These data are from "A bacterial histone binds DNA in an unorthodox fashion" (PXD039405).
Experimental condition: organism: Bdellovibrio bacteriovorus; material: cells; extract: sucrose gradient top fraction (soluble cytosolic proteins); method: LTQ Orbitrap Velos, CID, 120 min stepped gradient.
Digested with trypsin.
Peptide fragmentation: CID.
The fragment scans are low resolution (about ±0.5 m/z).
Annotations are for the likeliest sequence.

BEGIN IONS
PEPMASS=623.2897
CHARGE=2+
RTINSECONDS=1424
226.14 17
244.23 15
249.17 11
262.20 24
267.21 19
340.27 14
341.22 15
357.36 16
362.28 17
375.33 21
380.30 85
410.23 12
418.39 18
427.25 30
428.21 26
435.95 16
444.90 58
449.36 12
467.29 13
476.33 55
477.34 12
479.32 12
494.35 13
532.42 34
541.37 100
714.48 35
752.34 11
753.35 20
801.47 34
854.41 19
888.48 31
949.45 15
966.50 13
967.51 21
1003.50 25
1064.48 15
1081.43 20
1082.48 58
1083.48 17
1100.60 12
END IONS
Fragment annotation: 262.20 y2 +DK, 375.33 y3 +L, 476.33 y4 +T, 714.48 y6 +TH, 801.47 y7 +S, 888.48 y8 +S, 444.90 y8++, 1003.50 y9 +D, 532.42 b5, 244.23 y2-H2O, 1100.60 y10-NH3, 226.14 b2-NH3, 340.27 b3-H2O, 341.22 b3-NH3, 427.25 b4-H2O, 752.34 b7-H2O, 753.35 b7-NH3, 854.41 b8-NH3, 966.50 b9-H2O, 967.51 b9-NH3, 1081.43 b10-H2O, 1082.48 b10-NH3, 477.34 y4 iso1, 1083.48 b10-NH3 iso1
ID: QNDSSTHTLDK
Match confidence: high
Mods: none; Error: +1.2 ppm; Intensity explained: 61%; Protein match: Lipoprotein (Bd1981, Q6MLM6); Position in protein: 33-43; Taxon: Bdellovibrio bacteriovorus; Neutral mass: 1244.565 Da; Stretches of unproven order: Q1-N2, T6-H7, D10-K11